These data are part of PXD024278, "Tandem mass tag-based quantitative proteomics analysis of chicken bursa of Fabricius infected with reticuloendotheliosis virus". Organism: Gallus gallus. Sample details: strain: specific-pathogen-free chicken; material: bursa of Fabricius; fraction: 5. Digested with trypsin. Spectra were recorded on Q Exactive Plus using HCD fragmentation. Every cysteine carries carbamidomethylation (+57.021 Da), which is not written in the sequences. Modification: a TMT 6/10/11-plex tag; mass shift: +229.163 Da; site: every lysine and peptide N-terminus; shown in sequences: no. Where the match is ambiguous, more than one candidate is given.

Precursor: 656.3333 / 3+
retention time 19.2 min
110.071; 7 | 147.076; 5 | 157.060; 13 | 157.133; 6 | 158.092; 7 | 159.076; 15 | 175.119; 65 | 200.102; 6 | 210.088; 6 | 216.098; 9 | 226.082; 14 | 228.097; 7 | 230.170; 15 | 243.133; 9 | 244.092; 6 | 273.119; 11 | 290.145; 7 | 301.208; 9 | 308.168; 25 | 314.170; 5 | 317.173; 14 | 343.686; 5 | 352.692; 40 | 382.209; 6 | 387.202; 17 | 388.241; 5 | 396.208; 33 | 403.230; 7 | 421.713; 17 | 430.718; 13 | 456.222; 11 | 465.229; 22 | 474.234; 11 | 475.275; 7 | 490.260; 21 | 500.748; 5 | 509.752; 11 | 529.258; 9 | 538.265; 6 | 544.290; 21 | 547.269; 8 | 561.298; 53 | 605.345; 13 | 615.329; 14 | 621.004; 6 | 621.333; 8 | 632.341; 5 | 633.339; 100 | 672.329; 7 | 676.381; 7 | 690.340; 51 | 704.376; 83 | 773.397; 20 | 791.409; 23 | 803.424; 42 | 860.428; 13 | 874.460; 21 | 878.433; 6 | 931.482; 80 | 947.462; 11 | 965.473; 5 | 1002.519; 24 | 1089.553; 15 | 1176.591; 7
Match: ASSSAASSSAGALEASLDR
How sure: near certain
Could also be: nothing close
Chemical formula: C76[13C]4H136N23[15N]O33
Calculated monoisotopic mass: 1965.9806 Da
Error: -1.3 ppm
Explained intensity: 71%
Backbone bonds with an ion: 17 of 18
Organism: Gallus gallus
Observed mass: 1965.978 Da
Residues whose order the peaks leave open: S4-A5
Annotated peaks:
175.119 y_1+
290.145 y_2+
403.230 y_3+
490.260 y_4+
561.298 y_5+
690.340 y_6+
803.424 y_7+
874.460 y_8+
931.482 y_9+
1002.519 y_10+
1089.553 y_11+
1176.591 y_12+
301.208 b_1+
388.241 b_2+
475.275 b_3+
633.339 b_5+
704.376 b_6+
791.409 b_7+
878.433 b_8+
965.473 b_9+
158.092 y_1-NH3+
273.119 y_2-NH3+
672.329 y_6-H2O+
544.290 b_4-H2O+
615.329 b_5-H2O+
773.397 b_7-H2O+
860.428 b_8-H2O+
947.462 b_9-H2O+
605.345 a_5+
676.381 a_6+
159.076 internal-SA
200.102 internal-AGA
216.098 internal-SAG
243.133 internal-LE
314.170 internal-ALE
230.170 whole tag